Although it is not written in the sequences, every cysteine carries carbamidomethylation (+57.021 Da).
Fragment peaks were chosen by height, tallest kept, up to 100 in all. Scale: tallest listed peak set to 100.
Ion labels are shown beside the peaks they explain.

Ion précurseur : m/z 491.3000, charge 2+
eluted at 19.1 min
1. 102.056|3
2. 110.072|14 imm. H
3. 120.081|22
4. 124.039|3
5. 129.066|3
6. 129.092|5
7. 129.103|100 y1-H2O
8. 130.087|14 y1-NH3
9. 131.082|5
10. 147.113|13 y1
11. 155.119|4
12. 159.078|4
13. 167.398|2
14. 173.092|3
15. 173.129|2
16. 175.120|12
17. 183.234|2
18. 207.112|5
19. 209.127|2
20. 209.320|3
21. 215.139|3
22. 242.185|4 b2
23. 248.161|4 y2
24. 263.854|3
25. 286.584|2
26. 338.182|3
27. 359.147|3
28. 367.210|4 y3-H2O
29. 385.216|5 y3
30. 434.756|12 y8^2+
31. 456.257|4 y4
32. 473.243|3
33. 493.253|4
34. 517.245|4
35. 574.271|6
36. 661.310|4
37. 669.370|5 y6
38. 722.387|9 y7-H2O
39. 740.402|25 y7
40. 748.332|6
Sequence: IKANVAHTK
Confidence: 90%
Mods: none
Error: +8.9 ppm
Explained intensity: 64%
From protein: Ubiquitin carboxyl-terminal hydrolase 9X (USP9X, Q93008)
Residues: 923-931
Organism: Homo sapiens
Observed mass: 980.585 Da
Order not fixed by the main ion series: N4-V5

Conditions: Source species: Homo sapiens. Conditions of this sample: run type: fraction series; material: kidney cortex biopsy, pooled; fraction: gel slice 04. Proteolysis: trypsin. Acquisition instrument: Q Exactive HF.